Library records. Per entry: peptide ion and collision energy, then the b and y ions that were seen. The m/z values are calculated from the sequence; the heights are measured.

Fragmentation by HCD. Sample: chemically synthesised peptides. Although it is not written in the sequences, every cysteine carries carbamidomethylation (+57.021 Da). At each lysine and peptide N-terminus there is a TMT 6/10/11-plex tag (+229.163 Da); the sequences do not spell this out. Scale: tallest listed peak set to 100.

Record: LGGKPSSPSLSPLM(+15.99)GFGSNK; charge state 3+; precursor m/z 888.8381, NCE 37
343.254 26 b1
376.276 38 y1
400.276 6 b2
407.781 17 b4++
457.297 5 b3
490.319 22 y2
493.252 2 y7++
499.824 14 b6++
543.340 39 b7++
577.351 22 y3
591.866 1 b8++
598.321 9 y9++
634.372 67 y4
635.382 84 b9++
641.837 2 y10++
691.924 53 b10++
735.440 100 b11++
781.441 26 y5
783.966 8 b12++
814.555 30 b4
838.462 73 y6
840.508 21 b13++
914.026 3 b14++
942.537 2 b15++
985.497 10 y7
998.640 7 b6
1085.672 15 b7
1098.582 4 y8
1161.630 2 y19++
1195.634 9 y9
1269.757 10 b9
1282.666 4 y10
1382.841 9 b10
1469.873 16 b11

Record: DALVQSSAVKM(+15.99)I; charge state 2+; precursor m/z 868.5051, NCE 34
279.137 2 y2
345.197 66 b1
416.234 71 b2
529.318 100 b3
628.387 64 b4
636.395 11 y3
729.440 54 b10++
735.464 3 y4
756.445 31 b5
802.958 8 b11++
806.501 3 y5
843.477 13 b6
893.533 4 y6
930.509 9 b7
980.565 5 y7
1001.547 14 b8
1100.615 15 b9
1108.623 7 y8
1207.692 4 y9
1320.776 1 y10
1391.813 2 y11

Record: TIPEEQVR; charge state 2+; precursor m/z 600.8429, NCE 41
175.119 100 y1
274.187 10 y2
331.218 89 b1
379.196 3 y6++
402.246 25 y3
444.302 99 b2
531.289 33 y4
541.355 1 b3
660.331 6 y5
670.397 42 b4
757.384 67 y6
799.440 36 b5
870.468 17 y7
927.498 20 b6

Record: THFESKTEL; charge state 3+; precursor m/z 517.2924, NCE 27
132.102 10 y1
234.642 19 b2++
308.176 45 b3++
362.192 13 y3
372.698 90 b4++
416.214 23 b5++
468.277 100 b2
541.800 10 y7++
594.843 61 b6++
645.366 26 b7++
709.888 19 b8++
719.450 13 y4
806.482 55 y5
935.525 26 y6

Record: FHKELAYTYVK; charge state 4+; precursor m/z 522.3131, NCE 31
238.176 4 y2++
257.652 2 b2++
291.190 3 b3+++
319.707 3 y3++
334.204 21 b4+++
371.899 33 b5+++
376.276 99 y1
395.578 42 b6+++
436.281 5 b3++
449.932 7 b7+++
475.344 92 y2
483.615 9 b8+++
487.281 11 y6++
500.803 23 b4++
514.298 2 b2
537.969 2 b9+++
557.345 33 b5++
592.863 100 b6++
638.407 48 y3
674.395 55 b7++
724.919 41 b8++
739.455 21 y4
806.450 10 b9++
902.518 4 y5
973.556 2 y6

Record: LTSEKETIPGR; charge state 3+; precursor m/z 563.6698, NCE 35
175.119 86 y1
329.193 71 y3
343.254 43 b1
444.302 14 b2
509.321 14 b5++
515.316 43 y7++
543.325 43 y5
573.842 57 b6++
624.366 100 b7++
660.377 14 b4
673.878 43 y10++
680.908 57 b8++
757.945 43 b10++

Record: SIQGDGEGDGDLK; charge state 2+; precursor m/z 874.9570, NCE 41
317.202 100 b1
376.276 51 y1
430.286 42 b2
489.360 86 y2
558.345 36 b3
604.387 4 y3
615.366 14 b4
661.408 38 y4
730.393 55 b5
776.435 5 y5
787.415 6 b6
833.457 14 y6
916.457 7 b7
962.499 3 y7
973.479 2 b8
1019.521 32 y8
1088.506 10 b9
1134.548 4 y9
1145.527 1 b10
1191.569 7 y10
1260.554 11 b11
1319.628 1 y11
1373.638 1 b12
1432.712 1 y12

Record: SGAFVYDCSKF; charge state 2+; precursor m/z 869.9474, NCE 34
317.202 33 b1
374.224 23 b2
445.261 60 b3
523.344 21 y2
592.329 83 b4
610.376 21 y3
691.398 67 b5
770.407 100 y4
787.408 61 b10++
854.461 31 b6
885.434 41 y5
969.488 91 b7
1048.497 68 y6
1129.519 11 b8
1147.566 34 y7
1216.551 6 b9
1294.634 24 y8
1365.671 7 y9
1422.693 20 y10

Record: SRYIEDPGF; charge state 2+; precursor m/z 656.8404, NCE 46
166.086 24 y1
223.108 16 y2
317.202 29 b1
320.160 39 y3
375.229 13 b4++
439.750 79 b5++
473.303 37 b2
497.264 100 b6++
636.367 21 b3
749.451 16 b4
878.493 39 b5
993.520 32 b6

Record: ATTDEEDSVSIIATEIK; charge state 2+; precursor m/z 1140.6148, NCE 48
301.207 64 b1
376.276 50 y1
402.255 39 b2
489.360 26 y2
503.303 20 b3
618.330 100 b4
719.450 4 y4
747.372 29 b5
790.487 5 y5
876.415 21 b6
991.442 57 b7
1078.474 23 b8
1177.542 6 b9
1264.574 10 b10

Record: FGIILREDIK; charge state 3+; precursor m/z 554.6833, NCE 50
376.276 41 y1
377.239 24 b1
434.260 100 b2
465.310 2 b6++
489.360 32 y2
547.344 90 b3
587.345 7 b8++
604.387 9 y3
660.428 34 b4
733.429 9 y4
773.512 7 b5

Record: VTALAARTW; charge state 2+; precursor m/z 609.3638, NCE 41
205.097 21 y1
306.145 29 y2
329.239 44 b1
430.286 32 b2
456.795 25 b7++
462.246 6 y3
501.323 85 b3
507.319 8 b8++
533.283 9 y4
604.320 13 y5
614.407 100 b4
685.445 93 b5
717.404 13 y6
756.482 37 b6
788.441 23 y7
889.489 68 y8

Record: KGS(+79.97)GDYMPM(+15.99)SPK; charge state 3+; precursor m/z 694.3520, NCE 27
294.218 2 b1++
376.276 4 y1
402.728 55 y5++
406.228 9 b3++
434.738 1 b4++
468.248 4 y6++
473.328 18 y2
492.252 41 b5++
560.361 12 y3
573.783 24 b6++
639.304 100 b7++
687.830 2 b8++
707.396 3 y4
761.348 4 b9++
804.449 39 y5
804.864 2 b10++
935.489 4 y6
1098.552 6 y7
1270.601 1 y9
1277.600 5 b7

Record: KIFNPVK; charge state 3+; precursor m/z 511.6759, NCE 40
286.702 6 y3++
294.218 46 b1++
350.760 31 b2++
376.276 100 y1
424.294 29 b3++
475.344 24 y2
481.315 72 b4++
529.842 14 b5++
572.397 73 y3
579.376 9 b6++
587.428 18 b1
686.440 22 y4
700.512 8 b2
833.508 20 y5
847.581 5 b3
946.592 13 y6
961.624 23 b4